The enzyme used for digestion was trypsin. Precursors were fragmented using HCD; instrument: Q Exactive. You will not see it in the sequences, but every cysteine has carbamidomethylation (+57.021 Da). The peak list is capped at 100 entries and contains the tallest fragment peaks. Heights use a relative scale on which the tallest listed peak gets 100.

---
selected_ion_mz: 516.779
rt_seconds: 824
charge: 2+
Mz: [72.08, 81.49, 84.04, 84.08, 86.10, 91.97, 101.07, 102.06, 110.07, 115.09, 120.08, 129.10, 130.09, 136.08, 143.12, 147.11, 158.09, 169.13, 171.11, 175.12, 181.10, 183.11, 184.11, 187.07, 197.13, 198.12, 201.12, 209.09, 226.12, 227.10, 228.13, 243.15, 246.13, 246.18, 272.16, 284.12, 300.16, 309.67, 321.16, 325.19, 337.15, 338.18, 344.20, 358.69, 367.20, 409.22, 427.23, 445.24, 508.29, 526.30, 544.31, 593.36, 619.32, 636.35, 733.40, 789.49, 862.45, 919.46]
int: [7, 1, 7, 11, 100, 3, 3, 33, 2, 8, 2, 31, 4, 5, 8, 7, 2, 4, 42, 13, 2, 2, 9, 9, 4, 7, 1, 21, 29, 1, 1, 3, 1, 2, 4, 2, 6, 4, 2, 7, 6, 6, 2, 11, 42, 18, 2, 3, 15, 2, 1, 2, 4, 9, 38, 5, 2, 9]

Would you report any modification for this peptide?
No, there is none to report.

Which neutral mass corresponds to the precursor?
Neutral mass = 2 × (m/z − 1.00728) = 1031.543 Da.

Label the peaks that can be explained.
175.12 y1; 338.18 y2; 409.22 y3; 508.29 y4; 636.35 y5; 733.40 y6; 367.20 y6++; 862.45 y7; 919.46 y8; 171.11 b2; 300.16 b3; 158.09 y1-NH3; 321.16 y2-NH3; 619.32 y5-NH3; 358.69 y6-NH3++; 143.12 a2; 272.16 a3; 187.07 internal GE; 198.12 internal PQ-CO; 209.09 internal EP-H2O; 226.12 internal PQ; 227.10 internal EP; 228.13 internal QV; 284.12 internal GEP; 325.19 internal PQV; 72.08 V immonium; 84.04 E-H2O immonium; 86.10 L/I immonium; 101.07 Q immonium; 102.06 E immonium; 136.08 Y immonium

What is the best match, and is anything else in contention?
IGEPQVAYR
ID confidence: 99%

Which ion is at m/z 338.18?
For m/z 338.18, the assignment is y2: the last 2 residues (YR), charge 1+.

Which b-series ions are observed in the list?
b2 and b3.

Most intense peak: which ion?
m/z 86.10 is labelled L/I immonium, which refers to the immonium ion of leucine or isoleucine.

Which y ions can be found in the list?
y1, y2, y3, y4, y5, y6, y7 and y8.